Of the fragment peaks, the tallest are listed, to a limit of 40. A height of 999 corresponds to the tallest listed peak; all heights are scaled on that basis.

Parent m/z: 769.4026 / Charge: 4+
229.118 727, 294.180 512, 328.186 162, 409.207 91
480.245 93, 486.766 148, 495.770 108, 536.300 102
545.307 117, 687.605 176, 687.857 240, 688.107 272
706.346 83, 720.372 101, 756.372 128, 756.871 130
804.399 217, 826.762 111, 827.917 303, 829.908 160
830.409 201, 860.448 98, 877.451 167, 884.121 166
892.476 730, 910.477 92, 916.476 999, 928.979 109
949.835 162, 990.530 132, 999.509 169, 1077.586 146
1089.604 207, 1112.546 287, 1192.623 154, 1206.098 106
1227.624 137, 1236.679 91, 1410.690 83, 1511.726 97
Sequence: LDVPATPRPAPTTVFTSMDGKPTTLADFK
P(correct): 99%
Source protein: Thiol:disulfide interchange protein tlpA (CCNA_02293, A0A0H3CAB2)
Measured neutral mass: 3073.581 Da
Order not shown by the fragments: L1-D2, P7-V14, S17-M18, G20-K21, P22-L25, F28-K29
What each peak is: b2 229.118 | y2 294.180 | b3 328.186 | y3 409.207 | y4 480.245 | y26++++ 687.605 | y26++++ iso1 687.857 | y26++++ iso2 688.107 | y14++ 756.372 | y14++ iso1 756.871 | y23+++ 826.762 | y15++ 829.908 | y15++ iso1 830.409 | y24+++ 860.448 | y25+++ 884.121 | y8 892.476 | y26+++ 916.476 | b19++ 999.509 | y10 1077.586 | y11 1192.623 | y13 1410.690 | y14 1511.726

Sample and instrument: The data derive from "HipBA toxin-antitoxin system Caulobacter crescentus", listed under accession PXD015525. The sample originates from Caulobacter vibrioides NA1000. Sample details: strain: NA1000; material: cells; genotype: wild type; time: exponential phase; medium: PYE; extract: SCX fraction, IMAC phosphopeptide enrichment. Proteins were subjected to digestion with trypsin. How were the spectra acquired? On Q Exactive, using HCD.